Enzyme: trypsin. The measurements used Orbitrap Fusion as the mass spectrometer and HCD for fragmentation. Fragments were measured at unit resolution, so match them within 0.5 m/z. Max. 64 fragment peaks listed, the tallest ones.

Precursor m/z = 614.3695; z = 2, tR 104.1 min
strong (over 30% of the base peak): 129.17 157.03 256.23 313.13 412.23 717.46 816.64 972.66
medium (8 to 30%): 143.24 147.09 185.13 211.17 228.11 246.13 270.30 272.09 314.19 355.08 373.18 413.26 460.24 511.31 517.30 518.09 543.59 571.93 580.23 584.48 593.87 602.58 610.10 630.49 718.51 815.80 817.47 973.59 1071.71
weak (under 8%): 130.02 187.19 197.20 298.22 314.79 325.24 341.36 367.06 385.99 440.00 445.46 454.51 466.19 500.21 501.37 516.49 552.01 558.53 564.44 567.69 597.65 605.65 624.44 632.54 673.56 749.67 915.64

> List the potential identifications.
1. [+43.0058]-LVGVVSIGDVVK	90%

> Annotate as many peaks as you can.
y1 at 147.09; y2 at 246.13; y4 at 460.24; y5 at 517.30; y6 at 630.49; y7 at 717.46; y8 at 816.64; y9 at 915.64; y10 at 972.66; y11 at 1071.71; b1 at 157.03; b2 at 256.23; b3 at 313.13; b4 at 412.23; b5 at 511.31; y5-NH3 at 500.21; b6-H2O at 580.23; a1 at 129.17; a2 or y2-H2O at 228.11; b4 iso1 at 413.26; y7 iso1 at 718.51; y8 iso1 at 817.47; y10 iso1 at 973.59

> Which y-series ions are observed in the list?
y1, y2, y4, y5, y6, y7, y8, y9, y10 and y11.

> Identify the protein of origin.
CBS domain-containing protein (KEC54_12770, A0AAX3WL81), residues 112 to 123; it is shared, with other genes numbering 2.

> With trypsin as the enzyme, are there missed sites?
Missed sites: 0.

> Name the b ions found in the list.
b1, b2, b3, b4 and b5.